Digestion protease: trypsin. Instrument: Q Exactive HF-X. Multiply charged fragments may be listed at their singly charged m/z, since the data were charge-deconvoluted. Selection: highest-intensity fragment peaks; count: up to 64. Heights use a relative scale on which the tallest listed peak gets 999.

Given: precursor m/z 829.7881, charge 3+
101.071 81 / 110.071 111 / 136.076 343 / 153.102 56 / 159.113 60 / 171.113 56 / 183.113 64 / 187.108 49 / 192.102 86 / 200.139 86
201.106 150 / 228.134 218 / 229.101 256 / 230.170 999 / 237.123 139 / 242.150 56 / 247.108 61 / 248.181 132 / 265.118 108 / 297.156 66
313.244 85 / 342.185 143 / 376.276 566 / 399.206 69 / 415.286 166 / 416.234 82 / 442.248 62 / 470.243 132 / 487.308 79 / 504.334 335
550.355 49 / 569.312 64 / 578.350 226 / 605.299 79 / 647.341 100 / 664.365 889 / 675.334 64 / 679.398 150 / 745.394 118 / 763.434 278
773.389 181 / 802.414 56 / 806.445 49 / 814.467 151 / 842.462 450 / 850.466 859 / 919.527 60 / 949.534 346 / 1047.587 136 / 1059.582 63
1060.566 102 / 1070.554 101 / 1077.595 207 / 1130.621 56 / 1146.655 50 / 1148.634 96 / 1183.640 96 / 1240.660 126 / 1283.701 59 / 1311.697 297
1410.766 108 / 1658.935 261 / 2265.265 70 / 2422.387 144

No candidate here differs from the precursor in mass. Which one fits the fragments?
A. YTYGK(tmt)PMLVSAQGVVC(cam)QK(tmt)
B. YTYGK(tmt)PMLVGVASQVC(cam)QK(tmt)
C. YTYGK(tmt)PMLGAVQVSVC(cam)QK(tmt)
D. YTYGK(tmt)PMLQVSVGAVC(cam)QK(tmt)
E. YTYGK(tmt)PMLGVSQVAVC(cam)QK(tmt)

Result: C, YTYGK(tmt)PMLGAVQVSVC(cam)QK(tmt). The number of matched b and y ions is 10 for A, 9 for B, 14 for C, 11 for D and 10 for E.

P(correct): 99%
Fragment ions: 230.170 whole tag | 664.365 y3 | 850.466 y5 | 376.276 y1 | 842.462 b5 | 949.534 y6 | 136.076 immonium Y | 504.334 y2 | 1311.697 b10 | 763.434 y4 | 229.101 int(PM) | 578.350 int(YGK(tmt)) | 228.134 int(VQ) | 1077.595 y7 | 415.286 int(GK(tmt)) | 814.467 a5 | 201.106 int(PM-CO) | 679.398 int(TYGK(tmt)) | 342.185 int(PML) | 237.123 a2 | 470.243 int(PMLGA) | 1240.660 b9 | 265.118 b2 | 1410.766 b11 | 1060.566 y7-NH3 | 1070.554 b7 | 647.341 y3-NH3 | 1183.640 b8 | 200.139 int(VQ-CO) | 101.071 immonium Q | 487.308 y2-NH3 | 399.206 int(PMLG) | 569.312 int(PMLGAV) | 1059.582 y7-H2O | 247.108 b2-H2O | 159.113 int(VS-CO) | 1283.701 a10 | 171.113 int(LG) | 242.150 int(LGA) | 187.108 int(VS)